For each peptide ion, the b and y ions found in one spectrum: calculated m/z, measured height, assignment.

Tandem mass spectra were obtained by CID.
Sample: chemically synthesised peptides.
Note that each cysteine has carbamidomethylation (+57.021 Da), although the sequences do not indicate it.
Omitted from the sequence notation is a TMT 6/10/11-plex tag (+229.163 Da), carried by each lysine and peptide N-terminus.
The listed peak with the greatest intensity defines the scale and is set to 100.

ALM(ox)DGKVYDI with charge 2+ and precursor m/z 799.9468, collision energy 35
mz:301.207, intensity:3, ion:b1; mz:414.291, intensity:4, ion:b2; mz:545.820, intensity:4, ion:b6^2; mz:561.327, intensity:2, ion:b3; mz:595.354, intensity:10, ion:b7^2; mz:676.354, intensity:39, ion:b4; mz:676.886, intensity:8, ion:b8^2; mz:733.375, intensity:3, ion:b5; mz:734.400, intensity:100, ion:b9^2; mz:923.540, intensity:43, ion:y6
mz:1038.567, intensity:3, ion:y7; mz:1185.602, intensity:2, ion:y8; mz:1298.686, intensity:2, ion:y9

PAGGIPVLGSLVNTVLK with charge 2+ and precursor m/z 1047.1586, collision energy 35
mz:376.276, intensity:22, ion:y1; mz:398.260, intensity:9, ion:b2; mz:455.282, intensity:11, ion:b3; mz:489.360, intensity:7, ion:y2; mz:512.303, intensity:33, ion:b4; mz:588.428, intensity:5, ion:y3; mz:625.387, intensity:44, ion:b5; mz:636.908, intensity:4, ion:y10^2; mz:686.442, intensity:4, ion:y11^2; mz:689.476, intensity:11, ion:y4
mz:722.440, intensity:4, ion:b6; mz:734.969, intensity:18, ion:y12^2; mz:791.511, intensity:2, ion:y13^2; mz:803.519, intensity:27, ion:y5; mz:820.021, intensity:5, ion:y14^2; mz:821.508, intensity:13, ion:b7; mz:848.532, intensity:9, ion:y15^2; mz:884.051, intensity:31, ion:y16^2; mz:902.587, intensity:38, ion:y6; mz:934.592, intensity:31, ion:b8
mz:991.614, intensity:51, ion:b9; mz:1015.671, intensity:100, ion:y7; mz:1078.646, intensity:5, ion:b10; mz:1102.703, intensity:2, ion:y8; mz:1159.725, intensity:18, ion:y9; mz:1191.730, intensity:4, ion:b11; mz:1272.809, intensity:9, ion:y10; mz:1290.798, intensity:7, ion:b12; mz:1371.877, intensity:4, ion:y11; mz:1404.841, intensity:4, ion:b13
mz:1468.930, intensity:62, ion:y12; mz:1505.889, intensity:4, ion:b14; mz:1604.957, intensity:5, ion:b15; mz:1696.057, intensity:4, ion:y15; mz:1718.041, intensity:9, ion:b16

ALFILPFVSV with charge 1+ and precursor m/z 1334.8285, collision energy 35
mz:414.291, intensity:7, ion:b2; mz:548.308, intensity:2, ion:y5; mz:561.360, intensity:28, ion:b3; mz:661.392, intensity:2, ion:y6; mz:674.444, intensity:48, ion:b4; mz:787.528, intensity:100, ion:b5; mz:884.581, intensity:2, ion:b6; mz:1031.649, intensity:18, ion:b7; mz:1130.718, intensity:46, ion:b8; mz:1217.750, intensity:26, ion:b9

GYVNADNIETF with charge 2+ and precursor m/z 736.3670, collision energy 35
mz:267.134, intensity:38, ion:y2; mz:396.177, intensity:23, ion:y3; mz:450.255, intensity:4, ion:b2; mz:509.261, intensity:8, ion:y4; mz:549.323, intensity:27, ion:b3; mz:623.304, intensity:15, ion:y5; mz:663.366, intensity:42, ion:b4; mz:809.368, intensity:4, ion:y7; mz:849.430, intensity:15, ion:b6; mz:923.411, intensity:15, ion:y8
mz:963.473, intensity:42, ion:b7; mz:1076.557, intensity:100, ion:b8; mz:1205.600, intensity:85, ion:b9

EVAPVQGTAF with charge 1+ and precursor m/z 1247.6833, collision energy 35
mz:359.213, intensity:10, ion:b1; mz:458.281, intensity:36, ion:b2; mz:523.251, intensity:5, ion:y5; mz:529.318, intensity:88, ion:b3; mz:626.371, intensity:14, ion:b4; mz:719.372, intensity:40, ion:y7; mz:725.440, intensity:53, ion:b5; mz:790.409, intensity:18, ion:y8; mz:853.498, intensity:71, ion:b6; mz:889.478, intensity:4, ion:y9
mz:910.520, intensity:29, ion:b7; mz:1011.567, intensity:62, ion:b8; mz:1082.604, intensity:100, ion:b9

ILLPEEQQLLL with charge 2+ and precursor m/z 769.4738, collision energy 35
mz:343.254, intensity:14, ion:b1; mz:456.338, intensity:14, ion:b2; mz:569.422, intensity:100, ion:b3; mz:795.518, intensity:7, ion:b5; mz:924.560, intensity:14, ion:b6; mz:969.525, intensity:57, ion:y8; mz:1052.619, intensity:14, ion:b7; mz:1082.609, intensity:14, ion:y9; mz:1180.677, intensity:14, ion:b8; mz:1195.693, intensity:7, ion:y10
mz:1293.762, intensity:14, ion:b9

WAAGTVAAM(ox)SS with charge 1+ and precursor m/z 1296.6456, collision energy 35
mz:416.250, intensity:10, ion:b1; mz:487.287, intensity:17, ion:b2; mz:558.324, intensity:21, ion:b3; mz:615.345, intensity:13, ion:b4; mz:716.393, intensity:40, ion:b5; mz:810.366, intensity:2, ion:y9; mz:815.461, intensity:73, ion:b6; mz:881.403, intensity:5, ion:y10; mz:886.498, intensity:88, ion:b7; mz:957.536, intensity:100, ion:b8
mz:1104.571, intensity:53, ion:b9; mz:1191.603, intensity:43, ion:b10

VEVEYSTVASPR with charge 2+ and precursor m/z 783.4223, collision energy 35
mz:272.172, intensity:7, ion:y2; mz:315.682, intensity:3, ion:y6^2; mz:329.239, intensity:38, ion:b1; mz:359.204, intensity:6, ion:y3; mz:430.241, intensity:25, ion:y4; mz:440.730, intensity:1, ion:y8^2; mz:458.281, intensity:86, ion:b2; mz:505.251, intensity:10, ion:y9^2; mz:529.309, intensity:22, ion:y5; mz:557.350, intensity:49, ion:b3
mz:619.307, intensity:14, ion:y11^2; mz:630.357, intensity:24, ion:y6; mz:686.392, intensity:92, ion:b4; mz:717.389, intensity:42, ion:y7; mz:849.456, intensity:28, ion:b5; mz:880.452, intensity:81, ion:y8; mz:936.488, intensity:17, ion:b6; mz:1009.495, intensity:74, ion:y9; mz:1037.535, intensity:21, ion:b7; mz:1108.563, intensity:86, ion:y10
mz:1136.604, intensity:17, ion:b8; mz:1207.641, intensity:42, ion:b9; mz:1237.606, intensity:100, ion:y11; mz:1294.673, intensity:24, ion:b10; mz:1391.726, intensity:15, ion:b11

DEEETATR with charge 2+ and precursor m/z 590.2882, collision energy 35
mz:175.119, intensity:15, ion:y1; mz:276.167, intensity:4, ion:y2; mz:345.197, intensity:46, ion:b1; mz:347.204, intensity:5, ion:y3; mz:418.193, intensity:2, ion:y7^2; mz:448.251, intensity:93, ion:y4; mz:474.240, intensity:41, ion:b2; mz:577.294, intensity:41, ion:y5; mz:603.282, intensity:45, ion:b3; mz:706.337, intensity:36, ion:y6
mz:732.325, intensity:100, ion:b4; mz:833.373, intensity:35, ion:b5; mz:835.379, intensity:49, ion:y7; mz:904.410, intensity:51, ion:b6; mz:1005.457, intensity:38, ion:b7

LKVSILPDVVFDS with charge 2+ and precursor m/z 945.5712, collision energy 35
mz:343.254, intensity:2, ion:b1; mz:556.894, intensity:33, ion:b6^2; mz:605.420, intensity:2, ion:b7^2; mz:662.934, intensity:75, ion:b8^2; mz:681.309, intensity:2, ion:y6; mz:700.512, intensity:5, ion:b2; mz:712.468, intensity:81, ion:b9^2; mz:762.002, intensity:100, ion:b10^2; mz:774.448, intensity:2, ion:y12^2; mz:778.362, intensity:19, ion:y7
mz:799.581, intensity:9, ion:b3; mz:835.536, intensity:24, ion:b11^2; mz:886.613, intensity:10, ion:b4; mz:891.446, intensity:14, ion:y8; mz:893.050, intensity:73, ion:b12^2; mz:999.697, intensity:17, ion:b5; mz:1091.562, intensity:1, ion:y10; mz:1112.781, intensity:50, ion:b6; mz:1324.860, intensity:3, ion:b8; mz:1423.929, intensity:5, ion:b9
mz:1522.997, intensity:3, ion:b10; mz:1547.888, intensity:1, ion:y12

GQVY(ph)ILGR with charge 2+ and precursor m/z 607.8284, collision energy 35
mz:175.119, intensity:13, ion:y1; mz:232.140, intensity:38, ion:y2; mz:287.192, intensity:33, ion:b1; mz:345.224, intensity:70, ion:y3; mz:400.707, intensity:6, ion:y6^2; mz:415.250, intensity:34, ion:b2; mz:458.309, intensity:20, ion:y4; mz:464.736, intensity:7, ion:y7^2; mz:514.319, intensity:40, ion:b3; mz:701.338, intensity:34, ion:y5
mz:757.348, intensity:58, ion:b4; mz:800.407, intensity:28, ion:y6; mz:870.432, intensity:57, ion:b5; mz:928.465, intensity:16, ion:y7; mz:983.516, intensity:100, ion:b6; mz:1040.538, intensity:87, ion:b7

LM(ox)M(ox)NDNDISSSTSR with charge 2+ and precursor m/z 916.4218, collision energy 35
mz:343.254, intensity:2, ion:b1; mz:624.295, intensity:3, ion:y6; mz:737.379, intensity:22, ion:y7; mz:852.406, intensity:100, ion:y8; mz:866.395, intensity:10, ion:b5; mz:966.449, intensity:18, ion:y9; mz:1081.476, intensity:1, ion:y10; mz:1095.465, intensity:11, ion:b7; mz:1195.519, intensity:1, ion:y11; mz:1208.549, intensity:2, ion:b8
mz:1489.589, intensity:1, ion:y13

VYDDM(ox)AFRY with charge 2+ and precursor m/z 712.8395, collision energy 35
mz:329.239, intensity:17, ion:b1; mz:338.182, intensity:2, ion:y2; mz:485.251, intensity:2, ion:y3; mz:492.302, intensity:8, ion:b2; mz:548.724, intensity:3, ion:y8^2; mz:556.288, intensity:4, ion:y4; mz:607.329, intensity:100, ion:b3; mz:622.303, intensity:31, ion:b8^2; mz:703.323, intensity:57, ion:y5; mz:722.356, intensity:95, ion:b4
mz:818.350, intensity:50, ion:y6; mz:869.391, intensity:8, ion:b5; mz:933.377, intensity:3, ion:y7; mz:940.428, intensity:11, ion:b6; mz:1087.497, intensity:7, ion:b7; mz:1096.440, intensity:14, ion:y8

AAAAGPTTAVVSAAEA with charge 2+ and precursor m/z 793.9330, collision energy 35
mz:372.244, intensity:6, ion:b2; mz:443.282, intensity:12, ion:b3; mz:448.204, intensity:24, ion:y5; mz:514.319, intensity:18, ion:b4; mz:547.272, intensity:18, ion:y6; mz:571.340, intensity:53, ion:b5; mz:646.341, intensity:12, ion:y7; mz:870.488, intensity:18, ion:b8; mz:941.525, intensity:29, ion:b9; mz:1040.594, intensity:59, ion:b10
mz:1073.547, intensity:12, ion:y12; mz:1139.662, intensity:100, ion:b11; mz:1144.584, intensity:6, ion:y13; mz:1226.694, intensity:18, ion:b12; mz:1297.731, intensity:6, ion:b13